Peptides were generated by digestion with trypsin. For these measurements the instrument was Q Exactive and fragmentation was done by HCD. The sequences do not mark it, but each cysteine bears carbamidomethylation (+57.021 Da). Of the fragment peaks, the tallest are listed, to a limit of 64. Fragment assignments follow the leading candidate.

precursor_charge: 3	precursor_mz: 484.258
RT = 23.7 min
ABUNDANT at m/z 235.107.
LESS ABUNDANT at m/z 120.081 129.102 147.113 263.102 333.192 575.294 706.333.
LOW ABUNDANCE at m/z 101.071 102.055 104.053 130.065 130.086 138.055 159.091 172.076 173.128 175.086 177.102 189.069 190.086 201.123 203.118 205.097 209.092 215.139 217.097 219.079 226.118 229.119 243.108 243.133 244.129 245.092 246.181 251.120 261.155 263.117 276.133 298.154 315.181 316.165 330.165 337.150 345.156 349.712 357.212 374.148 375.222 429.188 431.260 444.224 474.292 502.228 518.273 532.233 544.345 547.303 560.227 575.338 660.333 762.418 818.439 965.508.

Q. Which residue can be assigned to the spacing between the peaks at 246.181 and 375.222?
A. A residue mass of 129.043, that of glutamate (E), matches the observed gap of 129.041.

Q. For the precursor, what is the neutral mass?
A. Using (m/z − 1.00728) × 3, the mass is 1449.752 Da.

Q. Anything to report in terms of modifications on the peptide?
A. None.

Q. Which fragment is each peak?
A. 147.113 (y1 +K), 246.181 (y2 +V), 375.222 (y3 +E), 474.292 (y4 +V), 575.338 (y5 +T), 818.439 (y7 +GW), 965.508 (y8 +F), 547.303 (y9^2 +K), 243.133 (b2 +IE), 129.102 (y1-18), 130.086 (y1-17), 357.212 (y3-18), 660.333 (y11-18^2), 215.139 (a2), 330.165 (a3), 333.192 (int KFG), 345.156 (int GWT), 444.224 (int GWTV), 102.055 (imm. E), 120.081 (imm. F), 159.091 (imm. W)

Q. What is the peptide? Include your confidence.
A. IEDKFGWTVEVK
Posterior probability: 0.99

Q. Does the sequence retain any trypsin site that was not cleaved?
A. 1 found, after K4.

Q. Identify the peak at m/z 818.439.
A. The peak at m/z 818.439 is y7: the last 7 residues (GWTVEVK), charge 1+.